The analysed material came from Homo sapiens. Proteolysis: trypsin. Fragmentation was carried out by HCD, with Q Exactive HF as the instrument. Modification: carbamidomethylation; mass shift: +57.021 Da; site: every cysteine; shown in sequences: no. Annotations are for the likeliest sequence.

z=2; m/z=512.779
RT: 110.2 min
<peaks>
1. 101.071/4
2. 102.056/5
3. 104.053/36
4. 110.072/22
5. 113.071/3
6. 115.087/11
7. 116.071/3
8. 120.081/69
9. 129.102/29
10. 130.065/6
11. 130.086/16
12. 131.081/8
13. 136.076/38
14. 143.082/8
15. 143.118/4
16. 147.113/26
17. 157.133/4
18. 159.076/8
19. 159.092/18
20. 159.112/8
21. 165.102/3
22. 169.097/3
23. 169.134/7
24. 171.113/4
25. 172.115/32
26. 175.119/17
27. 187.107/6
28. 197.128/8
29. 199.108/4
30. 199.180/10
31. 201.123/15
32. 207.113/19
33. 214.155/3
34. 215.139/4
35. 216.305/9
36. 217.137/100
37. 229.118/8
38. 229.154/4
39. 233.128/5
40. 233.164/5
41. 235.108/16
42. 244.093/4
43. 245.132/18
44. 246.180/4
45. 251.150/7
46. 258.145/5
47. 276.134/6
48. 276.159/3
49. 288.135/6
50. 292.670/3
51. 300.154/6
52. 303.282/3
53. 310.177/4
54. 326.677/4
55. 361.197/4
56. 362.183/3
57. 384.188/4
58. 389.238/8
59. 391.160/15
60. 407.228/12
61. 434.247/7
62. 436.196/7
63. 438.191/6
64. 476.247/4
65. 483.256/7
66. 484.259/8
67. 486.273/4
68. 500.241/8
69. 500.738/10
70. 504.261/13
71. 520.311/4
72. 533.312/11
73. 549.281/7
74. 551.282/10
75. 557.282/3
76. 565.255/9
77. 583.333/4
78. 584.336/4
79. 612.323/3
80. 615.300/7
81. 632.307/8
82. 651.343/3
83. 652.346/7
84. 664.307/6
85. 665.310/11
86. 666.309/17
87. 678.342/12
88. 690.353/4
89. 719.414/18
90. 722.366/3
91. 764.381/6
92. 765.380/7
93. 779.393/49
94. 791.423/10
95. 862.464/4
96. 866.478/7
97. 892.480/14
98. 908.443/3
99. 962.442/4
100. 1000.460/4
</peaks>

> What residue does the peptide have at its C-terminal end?
Lysine [K].

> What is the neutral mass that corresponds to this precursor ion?
M = (m/z − 1.00728) × 2 = 1023.543 Da.

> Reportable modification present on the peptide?
The answer is no.

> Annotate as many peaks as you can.
147.113 (y1), 246.180 (y2), 434.247 (y4), 533.312 (y5), 719.414 (y7), 866.478 (y8), 159.076 (b2), 129.102 (y1-H2O), 130.086 (y1-NH3), 229.154 (y2-NH3), 288.135 (b3-H2O), 131.081 (a2), 504.261 (precursor-NH3++), 104.053 (Imm-M), 120.081 (Imm-F)

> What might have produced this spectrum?
ASFSVVGMVK
Assignment confidence: 99%

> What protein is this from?
Wolframin (WFS1, O76024), residues 616 to 625.

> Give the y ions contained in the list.
y1, y2, y4, y5, y7 and y8.

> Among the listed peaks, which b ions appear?
b2.

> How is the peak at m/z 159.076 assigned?
The ion observed at m/z 159.076 is b2. It represents the first 2 residues (AS), charge 1+.